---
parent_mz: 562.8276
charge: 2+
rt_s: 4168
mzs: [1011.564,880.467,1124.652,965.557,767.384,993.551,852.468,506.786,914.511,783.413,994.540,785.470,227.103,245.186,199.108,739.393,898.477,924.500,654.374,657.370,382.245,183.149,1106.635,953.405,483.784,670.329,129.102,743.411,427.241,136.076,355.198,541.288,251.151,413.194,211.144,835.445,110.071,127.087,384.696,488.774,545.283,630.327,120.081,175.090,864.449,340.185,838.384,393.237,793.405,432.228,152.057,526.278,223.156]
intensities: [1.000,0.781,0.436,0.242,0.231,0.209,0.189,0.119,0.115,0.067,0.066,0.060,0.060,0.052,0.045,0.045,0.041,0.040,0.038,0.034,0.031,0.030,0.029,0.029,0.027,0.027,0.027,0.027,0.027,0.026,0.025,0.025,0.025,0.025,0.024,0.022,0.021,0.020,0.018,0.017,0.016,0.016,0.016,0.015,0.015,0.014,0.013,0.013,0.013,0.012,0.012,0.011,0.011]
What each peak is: immonium H (110.071); immonium F (120.081); a2 (183.149); internal PE-CO (199.108); b2 (211.144); internal HI-CO (223.156); internal PE (227.103); y2 (245.186); internal HI (251.151); b3 (340.185); internal PEK (355.198); y3 (382.245); y6++ (393.237); internal FQH (413.194); b7-NH3++ (432.228); internal FQHI (526.278); internal KFQH (541.288); internal PEKFQ (630.327); y5 (657.370); b6 (743.411); internal PEKFQH (767.384); y6 (785.470); a7 (852.468); b7 (880.467); y7 (914.511); a8 (965.557); b8 (993.551); y8-NH3 (994.540); y8 (1011.564); precursor (1124.652)
Proposed sequence: IPEKFQHIL
Confidence in the match: 99%
Modified residues: none
Chemical formula: C54H85N13O13
Calculated monoisotopic mass: 1123.6390 Da
Precursor mass error: +1.5 ppm
From protein: Small ribosomal subunit protein uS13 (RPS18, P62269)
Measured neutral mass: 1123.641 Da
Order not shown by the fragments: F5-Q6

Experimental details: The sample was taken from Homo sapiens. The sample: material: primary tumor tissue (rectum); clinical group: rectum adenocarcinoma; extract: HLA class I peptides (W6/32 immunoprecipitation). Protease treatment was omitted before the peptides were measured. Instrument for these spectra: Orbitrap Ascend.